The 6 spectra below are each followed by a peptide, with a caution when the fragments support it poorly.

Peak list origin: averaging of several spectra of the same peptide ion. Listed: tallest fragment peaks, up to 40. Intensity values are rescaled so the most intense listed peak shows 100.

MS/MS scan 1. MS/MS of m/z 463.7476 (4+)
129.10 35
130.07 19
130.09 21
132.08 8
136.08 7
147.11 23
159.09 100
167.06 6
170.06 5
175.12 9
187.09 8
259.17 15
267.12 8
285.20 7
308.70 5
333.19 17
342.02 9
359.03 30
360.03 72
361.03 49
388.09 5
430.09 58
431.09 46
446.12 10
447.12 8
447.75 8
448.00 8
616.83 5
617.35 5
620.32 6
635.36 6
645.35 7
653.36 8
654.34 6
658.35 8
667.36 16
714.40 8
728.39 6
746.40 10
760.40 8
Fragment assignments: y_1-H2O 129.10, y_1-NH3 130.09, imm. Y 136.08, y_1 147.11, imm. W 159.09, b_2 285.20, y_2 333.19, precursor-CH4SO++++ 447.75, precursor-CH4SO++++ isotope 448.00, b_10++ 616.83, b_10++ isotope 617.35, y_4 620.32, y_10++ 654.34, b_11-H2O++ 658.35, b_11++ 667.36, b_12++ 760.40
Assignment: RKPYVRPM(+15.99)TSTWWK
Chance of being right: 90%

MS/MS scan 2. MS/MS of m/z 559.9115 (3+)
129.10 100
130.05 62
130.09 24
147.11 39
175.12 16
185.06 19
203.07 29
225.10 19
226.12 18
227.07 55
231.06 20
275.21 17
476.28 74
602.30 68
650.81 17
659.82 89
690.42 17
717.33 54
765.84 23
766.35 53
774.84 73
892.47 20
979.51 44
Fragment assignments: y_1-H2O 129.10, b_1 130.05, y_1-NH3 130.09, y_1 147.11, int N(+0.98)S-H2O 185.06, int N(+0.98)S 203.07, int SH 225.10, b_2-H2O 227.07, int DD 231.06, y_2 275.21, y_4 476.28, y_11++ 602.30, y_12-H2O++ 650.81, y_12++ 659.82, y_6 690.42, y_13++ 717.33, y_14-H2O++ 765.84, y_14++ 774.84, y_8 892.47, y_9 979.51
Assignment: (+42.01)-SDDN(+0.98)SHSSDTISNKK
Chance of being right: 99%

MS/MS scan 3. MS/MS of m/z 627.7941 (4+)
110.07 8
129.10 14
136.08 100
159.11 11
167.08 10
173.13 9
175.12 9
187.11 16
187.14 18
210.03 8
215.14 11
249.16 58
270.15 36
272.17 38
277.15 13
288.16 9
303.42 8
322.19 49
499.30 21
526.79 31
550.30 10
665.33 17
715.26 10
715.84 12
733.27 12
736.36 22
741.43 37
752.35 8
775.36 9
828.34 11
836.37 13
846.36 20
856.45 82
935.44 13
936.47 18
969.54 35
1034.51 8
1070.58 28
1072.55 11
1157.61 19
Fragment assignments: imm. H 110.07, y_1-H2O 129.10, imm. Y 136.08, b_7-H2O 715.26, b_7 733.27, y_13++ 775.36, b_8-H2O 828.34, y_7 836.37, b_8 846.36, y_8 935.44, y_9 1034.51
Assignment: SHFC(+57.02)GGSLINSQWVVSAAHC(+57.02)YK
Chance of being right: 90%

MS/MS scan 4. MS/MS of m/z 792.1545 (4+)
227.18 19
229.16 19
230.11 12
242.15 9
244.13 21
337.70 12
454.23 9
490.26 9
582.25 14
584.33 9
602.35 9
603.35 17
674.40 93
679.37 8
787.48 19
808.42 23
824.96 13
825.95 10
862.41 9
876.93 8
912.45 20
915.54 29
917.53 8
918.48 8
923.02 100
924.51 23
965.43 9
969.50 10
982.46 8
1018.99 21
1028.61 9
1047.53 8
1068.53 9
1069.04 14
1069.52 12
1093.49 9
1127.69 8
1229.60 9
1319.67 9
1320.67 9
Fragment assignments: b_3 244.13, b_5-NH3 454.23, b_6 584.33, y_5 602.35, y_15++ 876.93, y_16++ 912.45, y_19-H2O++ 1069.04, y_19-NH3++ 1069.52, b_13 1229.60
Assignment: SGVINLGPADSAFLANVAHSAEQWQLNVEK
Chance of being right: 60%

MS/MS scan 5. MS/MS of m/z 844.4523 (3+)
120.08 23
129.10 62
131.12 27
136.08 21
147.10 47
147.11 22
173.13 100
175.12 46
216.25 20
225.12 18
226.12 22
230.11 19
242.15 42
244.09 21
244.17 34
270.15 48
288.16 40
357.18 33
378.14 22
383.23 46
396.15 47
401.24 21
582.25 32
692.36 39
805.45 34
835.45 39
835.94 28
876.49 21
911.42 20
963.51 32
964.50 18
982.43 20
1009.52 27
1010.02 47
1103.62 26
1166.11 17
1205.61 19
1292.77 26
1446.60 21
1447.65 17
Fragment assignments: a_2 173.13, y_1 175.12, b_3-H2O 270.15, b_3 288.16, b_4-H2O 383.23, b_4 401.24, y_6 692.36, y_7 805.45, y_8 876.49, y_9 963.51, y_9 isotope 964.50, y_18++ 1009.52, y_18++ isotope 1010.02, y_21++ 1166.11, y_11 1205.61
Assignment: SLSLITQNNINKNQSALSTSIER
Chance of being right: 90%

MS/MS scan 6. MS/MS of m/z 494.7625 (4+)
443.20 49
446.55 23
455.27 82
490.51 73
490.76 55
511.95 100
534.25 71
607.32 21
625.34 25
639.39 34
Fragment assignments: b_12+++ 446.55, y_8++ 455.27, precursor-NH3++++ 490.51, precursor-NH3++++ isotope 490.76, b_10++ 534.25, y_17+++ 607.32, y_11++ 625.34, y_6 639.39
Assignment: RGGGNERPQN(+0.98)NRPAAKPR
Chance of being right: 50%
Competing matches: RGGGNERPQNN(+0.98)RPAAKPR [5%]
Positional isomers that this scan does not fully resolve.

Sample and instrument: Taxon: Escherichia coli. Fragmentation used: HCD.